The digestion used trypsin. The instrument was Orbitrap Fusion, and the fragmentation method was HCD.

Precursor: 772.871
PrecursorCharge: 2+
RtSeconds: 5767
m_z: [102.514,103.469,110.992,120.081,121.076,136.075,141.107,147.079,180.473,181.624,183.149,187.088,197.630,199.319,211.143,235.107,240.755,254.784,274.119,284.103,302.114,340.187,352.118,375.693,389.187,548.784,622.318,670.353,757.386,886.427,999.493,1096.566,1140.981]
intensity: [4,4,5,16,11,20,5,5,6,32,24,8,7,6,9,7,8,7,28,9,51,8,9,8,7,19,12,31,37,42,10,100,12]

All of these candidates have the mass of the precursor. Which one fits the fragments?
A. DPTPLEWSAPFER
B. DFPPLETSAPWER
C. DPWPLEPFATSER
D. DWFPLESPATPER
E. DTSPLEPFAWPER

DWFPLESPATPER, choice D. Counting the matched b and y ions gives 0 for A, 0 for B, 0 for C, 7 for D and 0 for E.

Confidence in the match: 0.99
Peak annotations: 120.08 imm. F | 183.15 int. PL-CO | 211.14 int. PL | 274.12 a2+ | 284.10 b2-H2O+ | 302.11 b2+ | 340.19 int. PLE | 548.78 y10++ | 622.32 y11++ | 670.35 y6+ | 757.39 y7+ | 886.43 y8+ | 1096.57 y10+